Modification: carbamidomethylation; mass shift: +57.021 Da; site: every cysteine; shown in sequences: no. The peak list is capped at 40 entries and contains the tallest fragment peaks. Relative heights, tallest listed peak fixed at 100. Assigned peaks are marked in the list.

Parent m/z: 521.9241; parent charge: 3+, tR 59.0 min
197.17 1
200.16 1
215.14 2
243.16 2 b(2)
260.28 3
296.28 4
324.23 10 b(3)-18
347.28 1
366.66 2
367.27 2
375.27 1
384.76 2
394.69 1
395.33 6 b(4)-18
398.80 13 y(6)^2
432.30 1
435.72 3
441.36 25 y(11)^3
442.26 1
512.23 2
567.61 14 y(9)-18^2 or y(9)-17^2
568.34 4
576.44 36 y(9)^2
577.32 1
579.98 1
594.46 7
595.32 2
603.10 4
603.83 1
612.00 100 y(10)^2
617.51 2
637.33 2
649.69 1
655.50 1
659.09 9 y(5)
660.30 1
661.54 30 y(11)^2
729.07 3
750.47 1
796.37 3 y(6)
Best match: ELVAQNIHYM[Oxidation]SSR (99%)
Modified residues: oxidation on M10
Error: -0.4 ppm
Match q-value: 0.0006
From protein: Fis family transcriptional regulator (B9G79_04180, A0A1Z3N5Q4)
Location: 179-191
Protein's organism: Bdellovibrio bacteriovorus

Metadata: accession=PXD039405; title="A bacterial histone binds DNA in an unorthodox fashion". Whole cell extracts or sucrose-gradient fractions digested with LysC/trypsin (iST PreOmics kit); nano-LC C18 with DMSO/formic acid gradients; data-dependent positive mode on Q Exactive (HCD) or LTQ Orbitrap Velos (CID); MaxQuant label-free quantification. Sample conditions: organism: Bdellovibrio bacteriovorus; material: cells; extract: sucrose gradient top fraction (soluble cytosolic proteins); method: LTQ Orbitrap Velos, CID, 120 min stepped gradient. The proteins had been digested by trypsin. Which fragmentation method? CID. Fragment tolerance: 0.5 m/z.